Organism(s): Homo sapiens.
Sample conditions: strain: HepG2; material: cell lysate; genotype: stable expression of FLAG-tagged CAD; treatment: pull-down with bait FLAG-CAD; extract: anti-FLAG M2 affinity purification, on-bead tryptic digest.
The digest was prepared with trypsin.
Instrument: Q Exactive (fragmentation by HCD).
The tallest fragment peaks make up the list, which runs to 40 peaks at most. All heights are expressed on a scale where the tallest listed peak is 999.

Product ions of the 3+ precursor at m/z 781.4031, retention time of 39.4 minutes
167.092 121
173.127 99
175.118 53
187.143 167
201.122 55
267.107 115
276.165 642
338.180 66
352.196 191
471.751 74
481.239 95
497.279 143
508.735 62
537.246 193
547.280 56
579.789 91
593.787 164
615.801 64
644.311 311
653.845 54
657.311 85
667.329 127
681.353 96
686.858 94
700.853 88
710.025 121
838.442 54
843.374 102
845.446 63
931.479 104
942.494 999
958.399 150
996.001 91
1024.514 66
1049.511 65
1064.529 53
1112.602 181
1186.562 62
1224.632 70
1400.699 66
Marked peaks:
175.118: y1
276.165: y2
547.280: y5
845.446: y8
942.494: y9
471.751: y9²⁺
1112.602: y11
653.845: y12²⁺
838.442: y15²⁺
931.479: y16²⁺
996.001: y17²⁺
1064.529: y18²⁺
710.025: y18³⁺
352.196: b3
481.239: b4
615.801: b9²⁺
644.311: b10²⁺
1400.699: b11
700.853: b11²⁺
187.143: a2
267.107: int. HE
Possible identities: {"TLHEWLQQH(cam)GIPGLQGVDTR": "good, 90%"}
Modified residues: carbamidomethylation on H9; Elemental formula: C103H160N32O31; Cleavages seen: 12 of 19; Source protein: Multifunctional protein CAD (CAD, P27708); Observed mass: 2341.187 Da